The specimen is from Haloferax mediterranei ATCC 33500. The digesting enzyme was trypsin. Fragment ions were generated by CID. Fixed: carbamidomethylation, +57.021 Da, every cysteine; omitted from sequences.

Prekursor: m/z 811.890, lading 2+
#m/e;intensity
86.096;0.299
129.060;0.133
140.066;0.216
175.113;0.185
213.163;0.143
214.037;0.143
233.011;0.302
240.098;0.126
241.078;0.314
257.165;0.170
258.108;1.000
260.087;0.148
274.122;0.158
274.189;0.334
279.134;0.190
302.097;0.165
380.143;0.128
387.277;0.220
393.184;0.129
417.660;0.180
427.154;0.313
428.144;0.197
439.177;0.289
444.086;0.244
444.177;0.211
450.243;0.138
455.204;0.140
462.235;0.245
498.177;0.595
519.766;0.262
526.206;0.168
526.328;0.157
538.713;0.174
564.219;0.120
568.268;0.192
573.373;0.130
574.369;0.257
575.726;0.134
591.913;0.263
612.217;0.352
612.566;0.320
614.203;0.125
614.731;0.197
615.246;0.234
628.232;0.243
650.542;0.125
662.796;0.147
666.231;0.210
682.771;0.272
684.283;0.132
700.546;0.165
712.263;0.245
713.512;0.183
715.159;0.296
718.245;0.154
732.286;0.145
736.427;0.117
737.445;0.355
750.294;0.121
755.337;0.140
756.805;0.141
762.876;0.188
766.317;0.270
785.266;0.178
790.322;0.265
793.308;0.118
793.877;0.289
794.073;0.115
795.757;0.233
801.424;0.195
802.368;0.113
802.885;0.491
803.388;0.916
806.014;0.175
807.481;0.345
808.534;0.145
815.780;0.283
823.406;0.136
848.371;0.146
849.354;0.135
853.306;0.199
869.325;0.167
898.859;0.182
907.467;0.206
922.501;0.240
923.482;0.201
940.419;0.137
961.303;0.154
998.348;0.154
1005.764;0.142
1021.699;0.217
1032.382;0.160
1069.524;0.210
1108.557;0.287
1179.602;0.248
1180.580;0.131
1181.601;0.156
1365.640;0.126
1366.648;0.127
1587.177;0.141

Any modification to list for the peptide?
Nope.

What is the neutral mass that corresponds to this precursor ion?
Taking the proton mass 1.00728 off the m/z and then multiplying by 2 gives 1621.765 Da.

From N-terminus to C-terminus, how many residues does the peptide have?
It contains 15 residues.

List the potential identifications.
QEADADADAYVSLVR
Confidence in the match: near certain, 99%

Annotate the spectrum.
[(258.108, "b2"), (803.388, "precursor-NH3²⁺"), (498.177, "b5-NH3"), (802.885, "precursor-H2O²⁺"), (612.217, "b6-H2O"), (807.481, "y7"), (274.189, "y2"), (241.078, "b2-NH3"), (427.154, "b4-NH3"), (86.096, "immonium L/I"), (1108.557, "y10"), (1179.602, "y11"), (922.501, "y8"), (387.277, "y3"), (444.177, "b4"), (257.165, "y2-NH3"), (869.325, "b9-H2O"), (302.097, "DAD internal"), (1032.382, "b10-H2O"), (573.373, "y5"), (1366.648, "y13+i"), (240.098, "b2-H2O"), (1365.640, "y13"), (736.427, "y6")]

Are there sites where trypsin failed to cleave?
Count: 0.

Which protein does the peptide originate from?
proline dehydrogenase (yusM, I3R3V4), residues 45 to 59.